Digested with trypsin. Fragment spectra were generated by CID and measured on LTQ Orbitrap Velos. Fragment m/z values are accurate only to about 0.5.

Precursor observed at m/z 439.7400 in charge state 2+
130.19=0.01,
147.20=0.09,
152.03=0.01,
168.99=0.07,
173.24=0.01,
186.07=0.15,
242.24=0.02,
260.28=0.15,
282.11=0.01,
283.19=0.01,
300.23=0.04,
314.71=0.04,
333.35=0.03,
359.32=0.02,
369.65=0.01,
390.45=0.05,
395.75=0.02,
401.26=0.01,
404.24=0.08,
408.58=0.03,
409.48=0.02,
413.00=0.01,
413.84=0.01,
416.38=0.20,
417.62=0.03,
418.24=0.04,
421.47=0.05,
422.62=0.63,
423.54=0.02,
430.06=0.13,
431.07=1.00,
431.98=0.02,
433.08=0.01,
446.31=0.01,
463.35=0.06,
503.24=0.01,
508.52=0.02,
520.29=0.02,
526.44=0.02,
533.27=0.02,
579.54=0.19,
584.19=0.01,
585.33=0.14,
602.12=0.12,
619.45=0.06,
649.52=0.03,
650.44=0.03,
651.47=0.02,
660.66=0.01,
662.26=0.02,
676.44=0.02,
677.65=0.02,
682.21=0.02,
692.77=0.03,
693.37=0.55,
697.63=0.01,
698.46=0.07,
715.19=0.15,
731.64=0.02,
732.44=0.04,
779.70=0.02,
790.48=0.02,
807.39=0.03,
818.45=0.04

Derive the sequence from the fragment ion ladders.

The precursor at m/z 439.7400 with charge 2+ has a neutral mass of 877.465 Da.

Series: y; read from: C-terminus; start: water plus a proton (19.018):
y1 147.20: +128.18 = K/Q
y2 260.28: +113.08 = L/I
y3 359.32: +99.04 = V
y4 416.38: +57.06 = G
y5 579.54: +163.16 = Y
y6 693.37: +113.83 = N
From: last y ion; to: whole peptide (MH+); difference: 185.10 = a gap that fits A + N, or G + K/Q (order open)

The b ladder begins at 1.007 (a proton) and is read from the N-terminus:
b2 186.07: +185.06 = a gap that fits A + N, or G + K/Q (order open)
b3 300.23: +114.16 = N
b4 463.35: +163.12 = Y
b? 619.45: +156.10 = a gap that fits R, or G + V (order open)
b? 732.44: +112.99 = L/I
The gap from the last b ion to the whole peptide (MH+, less water) is 128.02, which corresponds to K/Q

That gives <gap 185.06>NYGVL(K/Q); these steps do not settle the rest. I and L are not distinguished.

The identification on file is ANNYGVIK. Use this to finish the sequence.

Gap 185.06 -> AN (185.080)
Total: 877.466 Da calculated, 877.465 Da from the precursor.

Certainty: almost certain
Assigned peaks: 431.07 (parent-H2O 2+), 693.37 (y6), 416.38 (y4), 579.54 (y5), 186.07 (b2), 260.28 (y2), 147.20 (y1), 404.24 (y7 2+), 619.45 (b6), 463.35 (b4), 732.44 (b7), 300.23 (b3), 359.32 (y3), 242.24 (y2-H2O), 790.48 (y7-NH3)